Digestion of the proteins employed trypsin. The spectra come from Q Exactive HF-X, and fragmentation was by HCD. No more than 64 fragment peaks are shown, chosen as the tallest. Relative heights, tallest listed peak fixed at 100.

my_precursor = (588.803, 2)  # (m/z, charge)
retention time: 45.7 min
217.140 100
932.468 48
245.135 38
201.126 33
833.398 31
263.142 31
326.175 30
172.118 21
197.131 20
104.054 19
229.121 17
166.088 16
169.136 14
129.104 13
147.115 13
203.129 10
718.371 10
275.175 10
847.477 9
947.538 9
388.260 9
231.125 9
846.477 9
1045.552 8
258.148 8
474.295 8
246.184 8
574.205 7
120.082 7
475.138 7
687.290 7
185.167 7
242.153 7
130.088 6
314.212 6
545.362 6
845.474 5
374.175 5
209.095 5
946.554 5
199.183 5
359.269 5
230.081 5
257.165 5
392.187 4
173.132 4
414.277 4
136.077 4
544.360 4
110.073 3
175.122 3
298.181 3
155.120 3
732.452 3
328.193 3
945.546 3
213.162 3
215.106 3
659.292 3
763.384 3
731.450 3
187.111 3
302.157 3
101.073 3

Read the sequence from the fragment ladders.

The 2+ precursor at m/z 588.803 corresponds to a neutral mass of 1175.591 Da.

Here is the y series, read from the C-terminus and starting from water plus a proton (19.018):
y1 147.115: +128.097 = K
y2 246.184: +99.069 = V
y3 359.269: +113.085 = L/I
y4 474.295: +115.026 = D
y6 718.371: +244.076 = a gap (could be D + E, or M(+15.99) + P, in either order)
y7 833.398: +115.027 = D
y8 932.468: +99.070 = V
y9 1045.552: +113.084 = L/I
Last y ion to whole peptide (MH+): 131.05 = M

These singly charged ions give only part of the sequence: MLVD[244.076 Da]DLVK. Read L as L or I.

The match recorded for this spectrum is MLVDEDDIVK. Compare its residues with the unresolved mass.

Gap 244.076 -> ED (244.070)
Its calculated mass is 1175.574 Da, and the precursor gives 1175.591.

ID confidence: 99%
Annotation: 104.054: immonium M; 129.104: y_1-H2O+; 130.088: y_1-NH3+; 147.115: y_1+; 185.167: internal-LV-CO; 187.111: internal-VD-CO; 201.126: internal-DI-CO; 213.162: internal-LV; 215.106: internal-VD; 217.140: a_2+; 229.121: internal-DI; 245.135: b_2+; 246.184: y_2+; 328.193: internal-LVD; 359.269: y_3+; 474.295: y_4+; 475.138: internal-DEDD; 718.371: y_6+; 833.398: y_7+; 932.468: y_8+; 1045.552: y_9+